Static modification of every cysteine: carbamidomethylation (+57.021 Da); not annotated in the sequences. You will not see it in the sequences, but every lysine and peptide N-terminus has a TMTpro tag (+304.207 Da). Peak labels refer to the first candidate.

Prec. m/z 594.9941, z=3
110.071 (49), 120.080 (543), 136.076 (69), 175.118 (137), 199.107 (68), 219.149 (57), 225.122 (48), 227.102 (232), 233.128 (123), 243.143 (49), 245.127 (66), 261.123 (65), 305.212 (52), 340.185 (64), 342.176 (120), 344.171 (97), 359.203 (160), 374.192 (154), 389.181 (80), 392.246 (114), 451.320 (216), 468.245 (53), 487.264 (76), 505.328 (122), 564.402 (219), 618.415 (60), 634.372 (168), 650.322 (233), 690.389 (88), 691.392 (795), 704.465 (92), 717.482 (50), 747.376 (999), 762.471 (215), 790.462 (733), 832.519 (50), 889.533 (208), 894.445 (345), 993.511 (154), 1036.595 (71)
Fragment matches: y1+ +R 175.12, y3+ +PS 359.20, y4+ +Q 487.26, y5+ +Y 650.32, y6+ +P 747.38, y6++ 374.19, y7+ +F 894.45, y8+ +V 993.51, b1+ +S 392.25, b2+ +L 505.33, b3+ +E 634.37, b4+ +G 691.39, b5+ +V 790.46, b6+ +V 889.53, b7+ +F 1036.60, y2-NH3+ 245.13, y3-NH3+ 342.18, a5+ 762.47, internal-PY-CO 233.13, internal-PY 261.12, internal-PYQ 389.18, F immonium 120.08, Y immonium 136.08, intact tag 305.21
Suggested sequence: SLEGVVFPYQPSR
Confidence in the match: 0.99
Modified residues: only the fixed ones; Chemical formula: C76[13C]7H128N18[15N]2O23; Precursor error: -1.8 ppm; Explained intensity: 80%; Bond coverage: 11 of 12; Protein match: Hyaluronan and proteoglycan link protein 2 (HAPLN2, Q9GZV7); Protein positions: 144-156; Organism: Homo sapiens; Order not fixed by the main ion series: P11-S12

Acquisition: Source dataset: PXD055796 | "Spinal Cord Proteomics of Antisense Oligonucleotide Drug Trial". Species of origin: Homo sapiens. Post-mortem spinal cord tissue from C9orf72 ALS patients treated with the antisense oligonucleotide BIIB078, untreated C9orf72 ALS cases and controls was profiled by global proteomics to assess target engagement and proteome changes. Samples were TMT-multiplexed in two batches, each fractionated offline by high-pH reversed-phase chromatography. Recorded for this sample: run type: fraction series; material: spinal cord tissue; extract: high-pH reversed-phase peptide fraction; fraction: 05. enzyme=trypsin. Data were collected with HCD fragmentation on Orbitrap Astral.